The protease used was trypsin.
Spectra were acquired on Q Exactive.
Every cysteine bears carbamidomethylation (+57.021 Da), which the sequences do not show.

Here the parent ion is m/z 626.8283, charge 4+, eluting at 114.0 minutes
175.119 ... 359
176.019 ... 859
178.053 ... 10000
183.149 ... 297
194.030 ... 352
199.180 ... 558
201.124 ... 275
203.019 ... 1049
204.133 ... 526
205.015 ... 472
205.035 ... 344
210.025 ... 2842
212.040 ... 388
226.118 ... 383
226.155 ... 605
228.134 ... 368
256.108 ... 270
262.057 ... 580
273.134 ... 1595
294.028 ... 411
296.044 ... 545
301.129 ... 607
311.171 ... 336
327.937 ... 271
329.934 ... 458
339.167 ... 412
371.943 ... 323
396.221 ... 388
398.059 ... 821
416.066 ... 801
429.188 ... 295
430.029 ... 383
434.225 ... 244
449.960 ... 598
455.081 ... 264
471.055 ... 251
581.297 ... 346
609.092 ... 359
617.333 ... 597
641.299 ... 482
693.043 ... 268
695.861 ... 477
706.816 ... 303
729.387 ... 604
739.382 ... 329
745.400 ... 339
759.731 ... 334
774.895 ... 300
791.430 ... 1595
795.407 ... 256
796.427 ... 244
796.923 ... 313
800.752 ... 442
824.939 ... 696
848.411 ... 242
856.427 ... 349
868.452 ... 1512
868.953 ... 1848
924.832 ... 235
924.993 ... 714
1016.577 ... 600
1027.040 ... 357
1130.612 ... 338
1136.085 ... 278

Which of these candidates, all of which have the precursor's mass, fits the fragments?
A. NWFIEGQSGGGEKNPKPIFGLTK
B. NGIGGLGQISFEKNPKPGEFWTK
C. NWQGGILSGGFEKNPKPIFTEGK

Candidate C. Looking at matched b and y ions, we get 1 for A, 1 for B and 14 for C.

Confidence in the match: confident
Explained peaks: 204.13 y2 | 434.23 y4 | 581.30 y5 | 791.43 y7 | 396.22 y7^2+ | 1016.58 y9 | 1130.61 y10 | 796.43 y14^2+ | 824.94 y15^2+ | 868.45 y16^2+ | 924.99 y17^2+ | 301.13 b2 | 429.19 b3 | 856.43 b8 | 1027.04 b19-H2O^2+ | 273.13 a2 | 228.13 GGI internal | 796.92 y14^2+ isotope | 868.95 y16^2+ isotope